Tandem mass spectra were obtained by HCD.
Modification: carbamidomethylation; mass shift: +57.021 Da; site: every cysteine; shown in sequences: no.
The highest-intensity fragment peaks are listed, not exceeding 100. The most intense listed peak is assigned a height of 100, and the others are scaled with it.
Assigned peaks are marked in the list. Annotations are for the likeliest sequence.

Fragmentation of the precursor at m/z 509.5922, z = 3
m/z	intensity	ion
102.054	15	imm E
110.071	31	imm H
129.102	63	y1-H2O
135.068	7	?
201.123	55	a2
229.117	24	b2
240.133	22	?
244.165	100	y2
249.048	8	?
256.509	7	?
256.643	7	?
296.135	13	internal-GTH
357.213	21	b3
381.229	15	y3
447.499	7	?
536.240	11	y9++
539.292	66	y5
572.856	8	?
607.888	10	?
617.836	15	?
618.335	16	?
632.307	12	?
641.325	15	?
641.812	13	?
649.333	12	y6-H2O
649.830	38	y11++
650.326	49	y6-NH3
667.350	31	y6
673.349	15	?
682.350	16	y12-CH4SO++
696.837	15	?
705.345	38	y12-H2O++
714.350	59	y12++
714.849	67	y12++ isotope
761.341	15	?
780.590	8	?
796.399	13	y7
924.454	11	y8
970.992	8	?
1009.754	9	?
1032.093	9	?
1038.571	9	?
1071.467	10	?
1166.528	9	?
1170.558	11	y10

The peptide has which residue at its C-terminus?
That is lysine (K).

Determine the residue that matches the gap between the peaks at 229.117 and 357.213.
The residue mass of lysine (K) is 128.095, which matches the gap of 128.096.

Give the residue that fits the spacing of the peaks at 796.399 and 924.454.
The difference is 128.055, which corresponds to glutamine (Q), residue mass 128.059.

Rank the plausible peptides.
VEKVM(ox)QEQGTHPK
Match confidence: near certain
Alternative assignments: none

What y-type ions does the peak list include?
y2, y3, y5, y6, y7, y8, y9, y10, y11 and y12.